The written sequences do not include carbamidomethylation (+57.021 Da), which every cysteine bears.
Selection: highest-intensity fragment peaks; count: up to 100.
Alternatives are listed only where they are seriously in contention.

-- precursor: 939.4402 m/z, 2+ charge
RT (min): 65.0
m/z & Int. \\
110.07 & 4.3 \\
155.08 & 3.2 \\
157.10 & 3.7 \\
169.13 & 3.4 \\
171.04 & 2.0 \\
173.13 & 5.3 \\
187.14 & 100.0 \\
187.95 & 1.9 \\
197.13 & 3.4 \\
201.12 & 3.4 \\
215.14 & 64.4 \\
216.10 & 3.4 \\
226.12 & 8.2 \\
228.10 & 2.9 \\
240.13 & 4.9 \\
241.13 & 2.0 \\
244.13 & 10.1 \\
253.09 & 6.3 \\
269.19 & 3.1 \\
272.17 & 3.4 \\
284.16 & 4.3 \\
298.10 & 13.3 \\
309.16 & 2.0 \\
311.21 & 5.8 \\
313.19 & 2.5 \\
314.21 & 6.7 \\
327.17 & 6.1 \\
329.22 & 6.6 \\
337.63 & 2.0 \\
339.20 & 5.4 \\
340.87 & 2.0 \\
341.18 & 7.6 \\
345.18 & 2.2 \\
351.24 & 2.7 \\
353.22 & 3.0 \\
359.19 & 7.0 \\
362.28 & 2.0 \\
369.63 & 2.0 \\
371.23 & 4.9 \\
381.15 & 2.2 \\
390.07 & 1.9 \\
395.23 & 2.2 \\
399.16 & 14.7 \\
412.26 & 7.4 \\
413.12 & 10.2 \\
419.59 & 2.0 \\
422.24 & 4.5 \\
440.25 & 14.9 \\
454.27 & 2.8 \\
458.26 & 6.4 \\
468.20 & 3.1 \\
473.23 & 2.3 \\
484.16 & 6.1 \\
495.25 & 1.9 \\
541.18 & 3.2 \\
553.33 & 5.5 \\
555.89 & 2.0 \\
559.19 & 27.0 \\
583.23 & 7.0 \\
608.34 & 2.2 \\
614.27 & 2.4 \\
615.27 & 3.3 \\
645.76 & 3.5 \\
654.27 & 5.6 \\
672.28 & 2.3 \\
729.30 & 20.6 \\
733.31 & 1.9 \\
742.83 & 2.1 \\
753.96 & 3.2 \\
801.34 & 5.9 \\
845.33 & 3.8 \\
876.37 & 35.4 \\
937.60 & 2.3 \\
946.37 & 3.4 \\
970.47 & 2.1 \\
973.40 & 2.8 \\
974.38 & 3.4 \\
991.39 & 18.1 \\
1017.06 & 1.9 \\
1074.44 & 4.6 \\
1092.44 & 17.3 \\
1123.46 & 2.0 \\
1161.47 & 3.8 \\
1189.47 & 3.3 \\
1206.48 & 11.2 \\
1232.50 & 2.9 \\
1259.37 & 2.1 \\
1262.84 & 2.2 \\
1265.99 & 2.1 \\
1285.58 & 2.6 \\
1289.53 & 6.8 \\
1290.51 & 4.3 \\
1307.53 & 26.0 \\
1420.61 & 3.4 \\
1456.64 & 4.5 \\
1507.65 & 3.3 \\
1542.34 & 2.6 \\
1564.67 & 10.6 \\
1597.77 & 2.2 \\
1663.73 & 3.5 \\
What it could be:
* TIVGSITNTN[+0.9840]FGICHDAG	very strong
Modified residues: deamidation on N10; Formula: C79H124N22O29S; Precursor mass error: +1.8 ppm; Share of listed intensity explained: 74%; Protein's organism: Homo sapiens; Precursor neutral mass: 1876.866 Da; Order not fixed by the main ion series: T1-I2, H15-G18
Peak identities:
| m/z | ion |
|---|---|
| 399.16 | y4 |
| 559.19 | y5 |
| 672.28 | y6 |
| 729.30 | y7 |
| 876.37 | y8 |
| 991.39 | y9 |
| 1092.44 | y10 |
| 1206.48 | y11 |
| 1307.53 | y12 |
| 654.27 | y12++ |
| 1420.61 | y13 |
| 1507.65 | y14 |
| 1564.67 | y15 |
| 1663.73 | y16 |
| 215.14 | b2 |
| 314.21 | b3 |
| 371.23 | b4 |
| 458.26 | b5 |
| 381.15 | y4-H2O |
| 541.18 | y5-H2O |
| 1074.44 | y10-H2O |
| 1189.47 | y11-NH3 |
| 1289.53 | y12-H2O |
| 1290.51 | y12-NH3 |
| 197.13 | b2-H2O |
| 353.22 | b4-H2O |
| 440.25 | b5-H2O |
| 553.33 | b6-H2O |
| 187.14 | a2 |
| 157.10 | internal VG |
| 173.13 | internal SI-CO |
| 201.12 | internal SI |
| 216.10 | internal TN |
| 226.12 | internal VGS-H2O |
| 244.13 | internal VGS |
| 253.09 | internal HD |
| 298.10 | internal CH |
| 359.19 | internal GSIT |
| 413.12 | internal CHD |
| 468.20 | internal GICH |
| 484.16 | internal CHDA |
| 110.07 | immonium H |

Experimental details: Sample origin: Homo sapiens. Sample conditions: clinical group: histologically normal; time: adult; material: pancreas; extract: basic reversed-phase peptide fractionation; method: basic reversed-phase fractionation, LTQ Orbitrap Elite; fraction: 14. The peptide ions were fragmented by HCD.